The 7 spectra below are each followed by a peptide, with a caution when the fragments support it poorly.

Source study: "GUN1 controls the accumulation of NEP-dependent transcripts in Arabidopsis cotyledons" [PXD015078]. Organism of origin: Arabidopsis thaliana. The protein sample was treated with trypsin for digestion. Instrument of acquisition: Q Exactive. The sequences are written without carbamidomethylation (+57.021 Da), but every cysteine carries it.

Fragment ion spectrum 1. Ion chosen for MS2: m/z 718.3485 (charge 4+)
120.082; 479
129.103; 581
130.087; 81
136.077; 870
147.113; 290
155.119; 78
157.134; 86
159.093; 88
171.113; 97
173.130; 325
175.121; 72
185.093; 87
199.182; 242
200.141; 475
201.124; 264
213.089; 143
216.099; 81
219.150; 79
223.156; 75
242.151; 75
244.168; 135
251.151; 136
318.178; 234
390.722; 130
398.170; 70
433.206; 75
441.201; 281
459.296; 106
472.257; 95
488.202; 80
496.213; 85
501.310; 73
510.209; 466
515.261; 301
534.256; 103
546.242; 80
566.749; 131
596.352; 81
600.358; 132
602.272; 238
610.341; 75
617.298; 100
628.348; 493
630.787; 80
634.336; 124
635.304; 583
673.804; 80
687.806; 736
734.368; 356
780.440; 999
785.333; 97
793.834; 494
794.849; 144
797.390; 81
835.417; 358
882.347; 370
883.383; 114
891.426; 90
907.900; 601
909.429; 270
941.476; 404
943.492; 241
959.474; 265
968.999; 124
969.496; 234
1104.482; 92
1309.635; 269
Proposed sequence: M[+15.9949]FNT[-18.0106]EFNHIAGNPDLDLYPSHLQAK (confidence 55%); or M[+15.9949]FNTE[-18.0106]FNHIAGNPDLDLYPSHLQAK (confidence 30%)
Too few site-determining ions to place the modification firmly.
Ions assigned for the leading candidate: 120.082 F immonium, 129.103 y1-H2O, 130.087 y1-NH3, 136.077 Y immonium, 147.113 y1, 185.093 internal PS, 200.141 y2-H2O, 201.124 y2-NH3, 213.089 internal T[-18.0106]E, 223.156 internal HI-CO, 242.151 internal LQ, 251.151 internal HI, 390.722 y7(2+), 441.201 internal PDLD, 459.296 y4, 472.257 y8(2+), 510.209 b8(2+), 566.749 b9(2+), 596.352 y5, 602.272 b10(2+), 630.787 b11(2+), 634.336 y11-NH3(2+), 687.806 b12(2+), 780.440 y7, 785.333 b14-NH3(2+), 793.834 b14(2+), 797.390 y14-NH3(2+), 882.347 b7, 907.900 b16(2+), 943.492 y8

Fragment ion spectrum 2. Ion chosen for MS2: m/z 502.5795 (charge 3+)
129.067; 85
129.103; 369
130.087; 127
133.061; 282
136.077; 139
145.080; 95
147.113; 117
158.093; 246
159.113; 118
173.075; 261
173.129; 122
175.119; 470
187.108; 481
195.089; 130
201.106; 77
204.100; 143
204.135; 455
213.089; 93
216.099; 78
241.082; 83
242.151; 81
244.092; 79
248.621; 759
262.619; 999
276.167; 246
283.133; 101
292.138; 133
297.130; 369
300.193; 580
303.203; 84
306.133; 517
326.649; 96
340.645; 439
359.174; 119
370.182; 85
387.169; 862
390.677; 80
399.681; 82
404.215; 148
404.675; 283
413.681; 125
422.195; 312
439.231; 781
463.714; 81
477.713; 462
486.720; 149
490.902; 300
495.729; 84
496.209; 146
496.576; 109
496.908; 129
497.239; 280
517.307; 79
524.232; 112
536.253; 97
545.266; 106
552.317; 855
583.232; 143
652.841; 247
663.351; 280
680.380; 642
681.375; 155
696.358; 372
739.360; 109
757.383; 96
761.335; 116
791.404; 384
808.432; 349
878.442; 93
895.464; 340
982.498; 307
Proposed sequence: M[+15.9949]VS[-18.0106]AHSSQQIYTR (confidence 80%)
Ions assigned: 136.077 Y immonium, 158.093 y1-NH3, 175.119 y1, 216.099 internal SQ, 242.151 internal QI, 262.619 b5(2+), 276.167 y2, 297.130 b6-H2O(2+), 306.133 b6(2+), 340.645 b7-H2O(2+), 359.174 a4, 387.169 b4, 404.675 b8-H2O(2+), 413.681 b8(2+), 439.231 y3, 477.713 b9(2+), 496.576 prec-H2O(3+), 496.908 prec-NH3(3+), 524.232 b5, 552.317 y4, 663.351 y5-NH3, 680.380 y5, 791.404 y6-NH3, 808.432 y6, 878.442 y7-NH3, 895.464 y7, 982.498 y8

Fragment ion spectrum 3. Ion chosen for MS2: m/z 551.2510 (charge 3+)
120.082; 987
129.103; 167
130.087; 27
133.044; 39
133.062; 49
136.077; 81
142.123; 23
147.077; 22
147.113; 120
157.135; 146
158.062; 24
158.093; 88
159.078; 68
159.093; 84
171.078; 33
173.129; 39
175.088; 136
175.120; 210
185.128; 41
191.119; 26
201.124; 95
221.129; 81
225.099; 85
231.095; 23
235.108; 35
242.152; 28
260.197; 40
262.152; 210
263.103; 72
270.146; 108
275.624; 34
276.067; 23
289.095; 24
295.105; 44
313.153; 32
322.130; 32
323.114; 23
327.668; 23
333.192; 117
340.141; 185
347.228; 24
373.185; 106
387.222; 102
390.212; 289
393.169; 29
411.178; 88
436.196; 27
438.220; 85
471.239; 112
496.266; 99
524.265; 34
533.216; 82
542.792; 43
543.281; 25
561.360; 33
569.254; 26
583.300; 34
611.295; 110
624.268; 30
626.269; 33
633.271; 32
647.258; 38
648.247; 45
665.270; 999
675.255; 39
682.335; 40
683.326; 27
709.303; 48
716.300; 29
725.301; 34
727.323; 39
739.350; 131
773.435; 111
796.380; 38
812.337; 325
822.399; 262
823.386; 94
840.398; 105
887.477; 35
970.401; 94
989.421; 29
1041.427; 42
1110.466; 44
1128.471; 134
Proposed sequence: LAW[+15.9949]HSAGTFDCQSR (confidence 70%)
Ions assigned: 120.082 F immonium, 133.044 C(cam) immonium, 157.135 a2, 158.093 y1-NH3, 159.078 internal SA, 159.093 W immonium, 175.120 y1, 185.128 b2, 225.099 internal HS, 235.108 internal FD-CO, 262.152 y2, 263.103 internal FD, 275.624 y4(2+), 276.067 internal DC, 289.095 internal CQ, 340.141 internal W[+15.9949]H, 373.185 y3-NH3, 390.212 y3, 411.178 internal AW[+15.9949]H, 496.266 a4, 524.265 b4, 533.216 y4-NH3, 583.300 a5, 611.295 b5, 624.268 y11-H2O(2+), 633.271 y11(2+), 647.258 y5-H2O, 648.247 y5-NH3, 665.270 y5, 682.335 b6, 725.301 y12-H2O(2+), 739.350 b7, 812.337 y6, 822.399 b8-H2O, 840.398 b8, 970.401 y8, 1041.427 y9, 1110.466 y10-H2O, 1128.471 y10

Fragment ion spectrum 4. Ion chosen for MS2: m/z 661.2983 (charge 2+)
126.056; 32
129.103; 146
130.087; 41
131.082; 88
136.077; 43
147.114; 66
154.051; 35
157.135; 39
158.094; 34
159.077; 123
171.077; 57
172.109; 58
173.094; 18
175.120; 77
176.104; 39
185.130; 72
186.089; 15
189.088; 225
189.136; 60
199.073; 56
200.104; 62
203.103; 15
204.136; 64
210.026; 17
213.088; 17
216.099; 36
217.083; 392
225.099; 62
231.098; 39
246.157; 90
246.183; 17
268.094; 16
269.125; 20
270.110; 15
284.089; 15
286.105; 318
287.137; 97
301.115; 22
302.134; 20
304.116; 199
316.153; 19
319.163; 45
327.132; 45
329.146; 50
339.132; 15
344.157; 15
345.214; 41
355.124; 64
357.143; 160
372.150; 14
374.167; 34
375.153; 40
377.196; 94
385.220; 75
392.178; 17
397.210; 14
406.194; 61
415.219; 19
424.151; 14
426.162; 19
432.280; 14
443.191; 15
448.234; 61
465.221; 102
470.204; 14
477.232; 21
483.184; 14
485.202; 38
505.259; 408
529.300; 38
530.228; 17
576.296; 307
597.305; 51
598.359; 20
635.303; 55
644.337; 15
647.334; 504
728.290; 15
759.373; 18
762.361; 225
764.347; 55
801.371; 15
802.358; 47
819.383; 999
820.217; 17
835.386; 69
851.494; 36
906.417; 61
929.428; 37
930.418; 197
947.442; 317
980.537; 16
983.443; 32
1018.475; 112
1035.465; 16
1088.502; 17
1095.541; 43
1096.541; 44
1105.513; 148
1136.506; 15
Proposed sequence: SESAQGDAAGAMGR[+14.0157] (confidence 90%)
Ions assigned: 131.082 internal SA-CO, 158.094 internal QG-CO, 159.077 internal SA, 172.109 y1-NH3, 186.089 internal QG, 189.088 a2, 189.136 y1, 199.073 b2-H2O, 200.104 internal AQ, 217.083 b2, 246.157 y2, 269.125 internal SAQ-H2O, 286.105 b3-H2O, 287.137 internal SAQ, 301.115 internal QGD, 304.116 b3, 344.157 internal SAQG, 357.143 b4-H2O, 375.153 b4, 377.196 y3, 448.234 y4, 465.221 y10-H2O(2+), 485.202 b5-H2O, 505.259 y5, 576.296 y6, 647.334 y7, 728.290 b8-H2O, 762.361 y8, 801.371 y9-H2O, 802.358 y9-NH3, 819.383 y9, 929.428 y10-H2O, 930.418 y10-NH3, 947.442 y10, 1018.475 y11, 1105.513 y12

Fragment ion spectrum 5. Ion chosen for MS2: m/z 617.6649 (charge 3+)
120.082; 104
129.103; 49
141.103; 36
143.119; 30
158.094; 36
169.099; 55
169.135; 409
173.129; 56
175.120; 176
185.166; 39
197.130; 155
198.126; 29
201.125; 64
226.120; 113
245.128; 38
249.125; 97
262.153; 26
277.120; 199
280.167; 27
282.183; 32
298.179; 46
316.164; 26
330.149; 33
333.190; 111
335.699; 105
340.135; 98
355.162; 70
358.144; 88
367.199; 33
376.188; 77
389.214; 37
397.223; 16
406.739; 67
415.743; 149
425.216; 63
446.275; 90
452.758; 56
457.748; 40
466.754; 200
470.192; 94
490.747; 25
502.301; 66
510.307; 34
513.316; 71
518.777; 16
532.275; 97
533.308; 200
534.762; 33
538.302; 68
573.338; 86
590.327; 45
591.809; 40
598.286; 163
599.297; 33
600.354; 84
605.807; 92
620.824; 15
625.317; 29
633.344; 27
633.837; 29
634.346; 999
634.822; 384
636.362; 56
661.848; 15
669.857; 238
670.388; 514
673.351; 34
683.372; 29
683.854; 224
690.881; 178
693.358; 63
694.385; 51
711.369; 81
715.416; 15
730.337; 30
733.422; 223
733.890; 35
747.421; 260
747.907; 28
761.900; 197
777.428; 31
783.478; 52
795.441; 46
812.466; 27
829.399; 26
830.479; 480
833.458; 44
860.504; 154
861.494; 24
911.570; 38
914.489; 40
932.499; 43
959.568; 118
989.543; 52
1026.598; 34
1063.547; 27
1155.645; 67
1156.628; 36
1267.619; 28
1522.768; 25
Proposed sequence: no peptide assigned

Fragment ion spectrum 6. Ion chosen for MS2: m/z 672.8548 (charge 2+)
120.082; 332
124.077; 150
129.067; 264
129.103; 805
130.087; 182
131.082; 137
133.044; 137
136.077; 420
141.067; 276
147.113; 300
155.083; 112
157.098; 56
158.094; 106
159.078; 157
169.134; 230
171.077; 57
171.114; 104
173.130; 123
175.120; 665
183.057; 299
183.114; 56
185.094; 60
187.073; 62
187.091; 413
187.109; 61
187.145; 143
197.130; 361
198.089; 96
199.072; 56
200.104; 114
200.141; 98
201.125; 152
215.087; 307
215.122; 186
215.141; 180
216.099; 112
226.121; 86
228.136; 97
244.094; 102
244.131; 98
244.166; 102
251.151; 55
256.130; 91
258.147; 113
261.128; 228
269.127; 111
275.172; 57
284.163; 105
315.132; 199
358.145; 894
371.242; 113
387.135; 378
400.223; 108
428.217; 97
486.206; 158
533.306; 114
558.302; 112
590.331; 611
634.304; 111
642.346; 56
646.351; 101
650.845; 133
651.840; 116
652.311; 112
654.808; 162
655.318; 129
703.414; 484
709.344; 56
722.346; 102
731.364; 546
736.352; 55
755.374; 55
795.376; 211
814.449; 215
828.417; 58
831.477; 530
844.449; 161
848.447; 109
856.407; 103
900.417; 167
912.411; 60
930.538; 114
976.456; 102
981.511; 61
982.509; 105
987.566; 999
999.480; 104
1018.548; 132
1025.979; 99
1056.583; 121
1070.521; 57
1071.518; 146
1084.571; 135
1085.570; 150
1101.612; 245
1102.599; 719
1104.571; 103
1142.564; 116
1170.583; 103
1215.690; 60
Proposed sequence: M[+15.9949]LN[-17.0265]GVQLGGTTVR (confidence 75%)
Ions assigned: 158.094 y1-NH3, 175.120 y1, 197.130 b2-CH4SO, 198.089 internal GGT-H2O, 216.099 internal GGT, 228.136 internal LGG, 261.128 b2, 358.145 b3, 533.306 y5, 590.331 y6, 703.414 y7, 755.374 b7, 795.376 b8-NH3, 814.449 y8-NH3, 831.477 y8, 930.538 y9, 987.566 y10, 1071.518 b11, 1084.571 y11, 1085.570 y11+i, 1170.583 b12

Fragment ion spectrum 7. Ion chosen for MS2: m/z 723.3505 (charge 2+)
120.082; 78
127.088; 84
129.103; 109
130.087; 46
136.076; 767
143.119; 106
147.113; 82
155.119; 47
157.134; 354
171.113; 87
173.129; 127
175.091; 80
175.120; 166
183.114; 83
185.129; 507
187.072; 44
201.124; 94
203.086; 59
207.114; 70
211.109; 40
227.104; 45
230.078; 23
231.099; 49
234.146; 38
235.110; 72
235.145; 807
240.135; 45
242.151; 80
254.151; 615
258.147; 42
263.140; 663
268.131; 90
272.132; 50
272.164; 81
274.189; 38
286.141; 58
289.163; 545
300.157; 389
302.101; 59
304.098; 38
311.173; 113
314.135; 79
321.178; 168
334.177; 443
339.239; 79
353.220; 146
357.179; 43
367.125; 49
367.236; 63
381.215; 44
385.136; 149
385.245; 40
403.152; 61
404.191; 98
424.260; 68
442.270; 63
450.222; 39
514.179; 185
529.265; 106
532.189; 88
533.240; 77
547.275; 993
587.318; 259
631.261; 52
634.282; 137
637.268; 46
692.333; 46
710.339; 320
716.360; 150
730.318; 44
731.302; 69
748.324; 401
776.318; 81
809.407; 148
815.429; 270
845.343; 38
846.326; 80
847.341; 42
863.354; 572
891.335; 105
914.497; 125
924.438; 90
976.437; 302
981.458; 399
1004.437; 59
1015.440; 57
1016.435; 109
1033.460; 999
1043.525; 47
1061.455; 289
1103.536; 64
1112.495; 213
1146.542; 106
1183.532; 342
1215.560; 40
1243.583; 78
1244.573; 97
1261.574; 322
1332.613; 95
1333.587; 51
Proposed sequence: LAS[+27.9949]IGLDNTEDNR (confidence 85%)
Ions assigned: 157.134 a2, 175.120 y1, 185.129 b2, 268.131 internal S[+27.9949]IG-H2O, 272.164 a3, 286.141 internal S[+27.9949]IG, 289.163 y2, 300.157 b3, 357.179 internal AS[+27.9949]IG, 404.191 y3, 533.240 y4, 634.282 y5, 730.318 y6-H2O, 731.302 y6-NH3, 748.324 y6, 845.343 y7-H2O, 846.326 y7-NH3, 863.354 y7, 976.437 y8, 1015.440 y9-H2O, 1016.435 y9-NH3, 1033.460 y9, 1146.542 y10, 1261.574 y11, 1332.613 y12